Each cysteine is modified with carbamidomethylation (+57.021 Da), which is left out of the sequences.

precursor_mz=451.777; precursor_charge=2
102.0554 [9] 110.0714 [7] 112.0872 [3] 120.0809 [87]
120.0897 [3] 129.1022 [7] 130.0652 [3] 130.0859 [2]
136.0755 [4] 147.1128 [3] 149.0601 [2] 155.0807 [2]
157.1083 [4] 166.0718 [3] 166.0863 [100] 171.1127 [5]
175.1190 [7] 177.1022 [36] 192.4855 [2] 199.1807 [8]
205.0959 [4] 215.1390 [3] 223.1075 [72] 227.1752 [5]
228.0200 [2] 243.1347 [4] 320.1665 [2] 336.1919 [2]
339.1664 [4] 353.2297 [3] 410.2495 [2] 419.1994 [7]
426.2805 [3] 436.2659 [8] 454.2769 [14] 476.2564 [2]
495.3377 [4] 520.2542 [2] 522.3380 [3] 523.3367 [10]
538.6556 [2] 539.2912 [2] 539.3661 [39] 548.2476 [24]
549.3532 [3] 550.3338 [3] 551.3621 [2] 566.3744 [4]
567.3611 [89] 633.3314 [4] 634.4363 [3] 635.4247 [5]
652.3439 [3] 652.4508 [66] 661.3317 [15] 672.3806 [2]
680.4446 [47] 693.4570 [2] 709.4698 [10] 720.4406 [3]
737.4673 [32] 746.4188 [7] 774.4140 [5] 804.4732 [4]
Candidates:
1) RPVTLIGF: very high
Elemental formula: C43H71N11O10 | Matched intensity: 73% | Cleavages seen: 5 of 7 | Protein: Transmembrane and coiled-coil domain-containing protein 4 (TMCO4, Q5TGY1) | Protein positions: 396-403 | Peptide ends: one end was not made by the enzyme
Labelled peaks: y1 166.09; y2 223.11; y3 336.19; b3 353.23; b4 454.28; b5 567.36; b6 680.44; b7 737.47; y2-H2O 205.10; b4-H2O 436.27; b5-H2O 549.35; b7-NH3 720.44; a4 426.28; a5 539.37; a6 652.45; a7 709.47; internal IG 171.11; internal LI-CO 199.18; internal TL 215.14; internal LI 227.18; immonium R-NH3 112.09; immonium F 120.08

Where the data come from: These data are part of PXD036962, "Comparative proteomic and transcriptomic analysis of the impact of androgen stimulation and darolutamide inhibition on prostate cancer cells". organism=Homo sapiens. enzyme=trypsin. Run on Q Exactive Plus, fragmented with HCD.